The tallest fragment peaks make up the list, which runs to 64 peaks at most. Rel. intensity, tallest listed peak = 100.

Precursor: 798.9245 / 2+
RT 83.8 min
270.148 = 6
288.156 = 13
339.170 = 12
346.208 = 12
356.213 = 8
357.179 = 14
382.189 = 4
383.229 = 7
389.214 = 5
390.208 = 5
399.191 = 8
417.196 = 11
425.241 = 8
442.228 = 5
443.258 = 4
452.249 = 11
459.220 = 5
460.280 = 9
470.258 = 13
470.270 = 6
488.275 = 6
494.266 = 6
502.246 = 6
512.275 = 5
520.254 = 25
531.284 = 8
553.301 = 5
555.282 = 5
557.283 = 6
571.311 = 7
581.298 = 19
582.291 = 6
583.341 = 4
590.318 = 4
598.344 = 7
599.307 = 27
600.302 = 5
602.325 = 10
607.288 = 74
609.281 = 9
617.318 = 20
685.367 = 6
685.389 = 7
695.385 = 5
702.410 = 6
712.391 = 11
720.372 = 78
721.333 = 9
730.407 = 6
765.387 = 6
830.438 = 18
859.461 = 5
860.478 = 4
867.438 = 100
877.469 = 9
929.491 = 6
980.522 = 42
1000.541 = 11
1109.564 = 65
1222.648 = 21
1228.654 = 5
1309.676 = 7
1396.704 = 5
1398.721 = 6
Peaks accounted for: y3+ 346.21; y4+ 520.25; y5+ 607.29; y6+ 720.37; y7+ 867.44; y8+ 980.52; y9+ 1109.56; y9++ 555.28; y10+ 1222.65; y11+ 1309.68; y12+ 1396.70; b3+ 288.16; b5+ 488.28; b6+ 617.32; b7+ 730.41; b8+ 877.47; y4-H2O+ 502.25; b3-H2O+ 270.15; b4-H2O+ 357.18; b5-H2O+ 470.26; b6-H2O+ 599.31; b7-H2O+ 712.39; b8-H2O+ 859.46; int SSLE 417.20
Proposed sequence: SLSSLELFLSC(pam)AQK - 0.99
Mods: propionamide on C11
Bond coverage: 10 of 13
Protein: Coiled-coil domain-containing protein 91 (CCDC91, Q7Z6B0)
Location: 414-427
Organism: Homo sapiens

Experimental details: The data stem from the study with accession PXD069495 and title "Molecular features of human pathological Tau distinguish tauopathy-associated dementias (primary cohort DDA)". The sample comes from Homo sapiens. Conditions of this sample: material: cerebral cortex; clinical group: chronic traumatic encephalopathy; extract: sarkosyl-insoluble fraction. Proteins were subjected to digestion with trypsin. Instrument = timsTOF Pro.